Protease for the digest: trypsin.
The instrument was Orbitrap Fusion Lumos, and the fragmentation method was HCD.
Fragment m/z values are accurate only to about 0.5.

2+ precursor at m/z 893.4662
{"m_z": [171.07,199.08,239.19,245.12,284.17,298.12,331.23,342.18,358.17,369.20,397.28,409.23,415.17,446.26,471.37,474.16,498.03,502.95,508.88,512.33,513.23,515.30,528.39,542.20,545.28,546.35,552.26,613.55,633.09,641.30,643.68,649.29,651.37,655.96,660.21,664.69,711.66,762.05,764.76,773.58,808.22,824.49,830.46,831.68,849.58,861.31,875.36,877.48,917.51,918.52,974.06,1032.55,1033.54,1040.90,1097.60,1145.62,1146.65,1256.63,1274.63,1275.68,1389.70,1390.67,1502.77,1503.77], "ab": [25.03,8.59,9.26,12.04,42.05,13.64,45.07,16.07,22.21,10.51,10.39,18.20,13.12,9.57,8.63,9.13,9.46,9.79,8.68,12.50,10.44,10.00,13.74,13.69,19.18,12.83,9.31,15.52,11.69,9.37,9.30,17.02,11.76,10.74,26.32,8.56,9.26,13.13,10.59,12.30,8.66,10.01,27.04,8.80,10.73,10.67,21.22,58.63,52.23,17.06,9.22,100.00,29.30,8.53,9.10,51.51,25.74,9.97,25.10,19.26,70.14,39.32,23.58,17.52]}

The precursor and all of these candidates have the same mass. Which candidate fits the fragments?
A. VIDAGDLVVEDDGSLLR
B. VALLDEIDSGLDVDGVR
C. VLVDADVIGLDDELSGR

(B)

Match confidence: 0.99
Peak assignments: 331.23 = y3, 446.26 = y4, 545.28 = y5, 660.21 = y6, 773.58 = y7, 830.46 = y8, 917.51 = y9, 1032.55 = y10, 1145.62 = y11, 1274.63 = y12, 1389.70 = y13, 1502.77 = y14, 171.07 = b2, 284.17 = b3, 397.28 = b4, 512.33 = b5, 641.30 = b6, 528.39 = y5-NH3, 1256.63 = y12-H2O, 918.52 = y9 13C, 1033.54 = y10 13C, 1146.65 = y11 13C, 1275.68 = y12 13C, 1390.67 = y13 13C, 1503.77 = y14 13C